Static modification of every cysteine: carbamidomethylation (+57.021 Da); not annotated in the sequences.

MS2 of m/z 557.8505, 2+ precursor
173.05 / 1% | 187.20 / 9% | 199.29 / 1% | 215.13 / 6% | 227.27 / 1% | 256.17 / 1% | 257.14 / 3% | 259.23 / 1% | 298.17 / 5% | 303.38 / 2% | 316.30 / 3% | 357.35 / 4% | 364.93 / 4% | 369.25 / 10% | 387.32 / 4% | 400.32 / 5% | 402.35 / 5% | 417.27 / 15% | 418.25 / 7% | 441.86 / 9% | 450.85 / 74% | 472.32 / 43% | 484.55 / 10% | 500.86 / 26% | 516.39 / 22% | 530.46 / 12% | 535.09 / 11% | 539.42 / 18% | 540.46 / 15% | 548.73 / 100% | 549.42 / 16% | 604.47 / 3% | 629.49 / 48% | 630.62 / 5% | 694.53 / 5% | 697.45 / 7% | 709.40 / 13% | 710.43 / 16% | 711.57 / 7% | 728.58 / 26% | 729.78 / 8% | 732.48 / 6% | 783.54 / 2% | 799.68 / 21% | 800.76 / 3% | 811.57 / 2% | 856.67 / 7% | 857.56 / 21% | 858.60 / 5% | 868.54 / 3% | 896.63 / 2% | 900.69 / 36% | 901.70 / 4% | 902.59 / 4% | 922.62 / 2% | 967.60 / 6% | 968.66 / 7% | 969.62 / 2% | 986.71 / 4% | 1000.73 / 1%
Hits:
#1 TLTAVLNVRK, very high
Modified residues: none
Error: -0.5 ppm
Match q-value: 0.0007
From protein: Uncharacterized protein SAV1875 (SAV1875, P0A0K0)
Location: 121-130
Species: Staphylococcus aureus
Observed mass: 1113.686 Da
Identified fragments: y2 = 303.38, y3 = 402.35, y4 = 516.39, y5 = 629.49, y6 = 728.58, y6²⁺ = 364.93, y7 = 799.68, y7²⁺ = 400.32, y8 = 900.69, y8²⁺ = 450.85, b2 = 215.13, b3 = 316.30, b4 = 387.32, b9 = 968.66, y8-H2O²⁺ = 441.86, b3-H2O = 298.17, b4-H2O = 369.25, a2 = 187.20, p-H2O²⁺ = 548.73, y5+i = 630.62, y6+i = 729.78, y7+i = 800.76, y8+i = 901.70, b9+i = 969.62

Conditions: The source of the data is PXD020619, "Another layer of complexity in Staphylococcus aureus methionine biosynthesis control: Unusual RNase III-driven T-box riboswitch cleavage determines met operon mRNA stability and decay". The sample is from Staphylococcus aureus subsp. aureus str. Newman. The digest was prepared with trypsin. Fragment m/z values are accurate only to about 0.5.